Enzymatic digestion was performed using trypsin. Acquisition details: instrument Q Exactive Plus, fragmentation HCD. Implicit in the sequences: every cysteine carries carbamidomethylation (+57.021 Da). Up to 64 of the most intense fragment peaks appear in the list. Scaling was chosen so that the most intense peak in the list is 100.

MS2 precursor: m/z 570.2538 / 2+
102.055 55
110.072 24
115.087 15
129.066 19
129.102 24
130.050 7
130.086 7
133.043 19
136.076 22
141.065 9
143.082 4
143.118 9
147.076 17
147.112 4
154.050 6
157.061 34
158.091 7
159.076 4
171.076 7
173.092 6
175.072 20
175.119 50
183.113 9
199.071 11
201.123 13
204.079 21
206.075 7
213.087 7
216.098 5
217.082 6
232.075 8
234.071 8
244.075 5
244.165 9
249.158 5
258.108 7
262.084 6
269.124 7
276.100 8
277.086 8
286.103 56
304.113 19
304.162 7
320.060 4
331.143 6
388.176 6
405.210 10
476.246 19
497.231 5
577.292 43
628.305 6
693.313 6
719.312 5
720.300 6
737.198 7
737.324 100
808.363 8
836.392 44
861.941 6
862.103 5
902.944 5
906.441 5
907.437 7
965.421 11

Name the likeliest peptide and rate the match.
SSEVCTATER
Posterior probability: 99%

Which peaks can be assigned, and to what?
imm E (102.055); imm C(cam) (133.043); a2 (147.076); b2-H2O (157.061); y1-NH3 (158.091); internal TA (173.092); b2 (175.072); y1 (175.119); internal SE-H2O (199.071); internal SE (217.082); internal CT-H2O (244.075); internal CT (262.084); b3-H2O (286.103); b3 (304.113); y2 (304.162); y3 (405.210); y4 (476.246); y5 (577.292); y6-H2O (719.312); y6-NH3 (720.300); y6 (737.324); y7 (836.392)

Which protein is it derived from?
Endoplasmic reticulum transmembrane protein (AXX17_At1g42540, A0A178W9L1), residues 70 to 79 (shared; other genes: 3).

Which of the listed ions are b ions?
b2 and b3.